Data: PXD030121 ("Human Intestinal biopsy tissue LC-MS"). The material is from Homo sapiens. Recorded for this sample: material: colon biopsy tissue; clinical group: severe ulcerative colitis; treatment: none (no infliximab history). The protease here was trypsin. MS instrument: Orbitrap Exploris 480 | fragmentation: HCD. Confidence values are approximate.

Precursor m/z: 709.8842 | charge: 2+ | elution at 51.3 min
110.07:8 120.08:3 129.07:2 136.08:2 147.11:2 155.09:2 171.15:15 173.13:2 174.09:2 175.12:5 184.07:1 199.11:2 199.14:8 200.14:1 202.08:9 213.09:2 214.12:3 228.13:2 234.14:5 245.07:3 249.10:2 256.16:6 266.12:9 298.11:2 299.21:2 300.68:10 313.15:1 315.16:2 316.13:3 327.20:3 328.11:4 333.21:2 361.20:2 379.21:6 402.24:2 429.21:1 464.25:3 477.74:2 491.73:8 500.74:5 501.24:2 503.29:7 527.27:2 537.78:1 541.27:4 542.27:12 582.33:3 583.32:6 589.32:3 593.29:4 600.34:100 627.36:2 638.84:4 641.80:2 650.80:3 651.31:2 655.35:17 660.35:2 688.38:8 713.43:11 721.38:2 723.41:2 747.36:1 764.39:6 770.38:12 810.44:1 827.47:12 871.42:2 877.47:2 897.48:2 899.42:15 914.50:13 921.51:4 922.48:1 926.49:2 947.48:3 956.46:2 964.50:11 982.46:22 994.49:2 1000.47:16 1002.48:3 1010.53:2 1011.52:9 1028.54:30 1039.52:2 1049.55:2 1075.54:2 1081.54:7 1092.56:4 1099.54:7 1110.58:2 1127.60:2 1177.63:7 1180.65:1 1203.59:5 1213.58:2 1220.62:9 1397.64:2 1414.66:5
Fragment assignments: 147.11 is y1 +K, 234.14 is y2 +S, 333.21 is y3 +V, 464.25 is y4 +M, 593.29 is y5 +E, 764.39 is y6 +K(+43.01), 877.47 is y7 +L, 964.50 is y8 +S, 1092.56 is y9 +Q, 1220.62 is y11 +GA, 660.35 is y12++ +V, 199.14 is b2 +VV, 256.16 is b3 +G, 327.20 is b4 +A, 747.36 is y6-NH3, 947.48 is y8-NH3, 1075.54 is y9-NH3, 537.78 is y9-H2O++, 1203.59 is y11-NH3, 171.15 is a2, 299.21 is a4
Suggested sequence: VVGAQSLK(+43.01)EMVSK
Reliability: 0.90
Mods: carbamylation on K8
Monoisotopic mass: 1417.7599 Da
Mass error: -4.3 ppm
Explained intensity: 17%
Source protein: 6-phosphogluconate dehydrogenase, decarboxylating (PGD, P52209)
Location: 52-64
Neutral mass: 1417.754 Da
Stretches of unproven order: none